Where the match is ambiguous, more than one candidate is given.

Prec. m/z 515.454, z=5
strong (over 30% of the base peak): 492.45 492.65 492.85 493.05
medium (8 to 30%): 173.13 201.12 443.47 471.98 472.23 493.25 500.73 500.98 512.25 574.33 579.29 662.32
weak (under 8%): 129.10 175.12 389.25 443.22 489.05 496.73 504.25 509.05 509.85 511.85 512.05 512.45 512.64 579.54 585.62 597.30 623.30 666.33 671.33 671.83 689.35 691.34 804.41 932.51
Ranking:
1) DGASRRGESMQPNRRADDNATIR [0.60]
Matched peaks: 492.65 is y22^5 13C | 492.85 is y22^5 13C2 | 492.45 is y22^5 | 493.05 is y22^5 13C3 | 574.33 is y5 | 512.25 is parent-NH3^5 13C | 175.12 is y1 | 512.05 is parent-NH3^5 | 691.34 is y12-NH3^2 | 689.35 is y6 | 389.25 is y3 | 512.45 is parent-NH3^5 13C2 | 511.85 is parent-H2O^5

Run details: Biological source: Homo sapiens. The protease here was trypsin. MS/MS fragmentation: HCD.